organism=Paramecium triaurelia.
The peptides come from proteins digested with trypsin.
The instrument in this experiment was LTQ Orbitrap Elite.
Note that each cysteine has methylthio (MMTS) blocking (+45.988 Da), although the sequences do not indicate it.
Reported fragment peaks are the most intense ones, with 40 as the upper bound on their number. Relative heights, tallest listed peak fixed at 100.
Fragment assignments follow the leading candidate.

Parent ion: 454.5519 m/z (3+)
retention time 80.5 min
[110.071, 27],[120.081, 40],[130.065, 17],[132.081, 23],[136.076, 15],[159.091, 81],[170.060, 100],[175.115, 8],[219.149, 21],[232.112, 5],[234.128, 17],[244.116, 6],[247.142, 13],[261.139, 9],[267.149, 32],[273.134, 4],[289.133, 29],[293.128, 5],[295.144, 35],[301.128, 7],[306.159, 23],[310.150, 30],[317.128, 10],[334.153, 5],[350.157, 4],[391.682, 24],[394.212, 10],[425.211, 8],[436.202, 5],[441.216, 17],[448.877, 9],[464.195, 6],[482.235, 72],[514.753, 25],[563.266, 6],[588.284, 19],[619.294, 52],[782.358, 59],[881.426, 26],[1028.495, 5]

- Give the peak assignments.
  {"425.211": "y3 +YSR", "482.235": "y4 +G", "619.294": "y5 +H", "310.150": "y5++", "782.358": "y6 +Y", "391.682": "y6++", "881.426": "y7 +V", "441.216": "y7++", "1028.495": "y8 +F", "514.753": "y8++", "588.284": "y9++ +F", "334.153": "b2 +WF", "306.159": "a2", "448.877": "p-NH3+++", "219.149": "int. FV-CO", "247.142": "int. FV", "267.149": "int. FF-CO", "273.134": "int. YH-CO", "295.144": "int. FF", "301.128": "int. YH", "394.212": "int. FFV", "110.071": "H immonium", "120.081": "F immonium", "136.076": "Y immonium", "159.091": "W immonium"}

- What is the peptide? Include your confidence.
  WFFVYHGYSR
Confidence: firm